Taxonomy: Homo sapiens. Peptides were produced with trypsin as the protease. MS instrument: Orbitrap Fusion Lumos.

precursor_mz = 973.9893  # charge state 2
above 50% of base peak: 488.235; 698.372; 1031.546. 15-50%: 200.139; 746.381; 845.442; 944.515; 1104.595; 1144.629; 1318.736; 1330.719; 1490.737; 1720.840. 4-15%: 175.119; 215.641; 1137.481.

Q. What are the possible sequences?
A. NITQC[Carbamidomethyl]WLSVVQEQVSR
Probability: 99%

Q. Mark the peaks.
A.
- y1, 175.119
- y6, 746.381
- y7, 845.442
- y8, 944.515
- y9, 1031.546
- y10, 1144.629
- y11, 1330.719
- y12, 1490.737
- a2, 200.139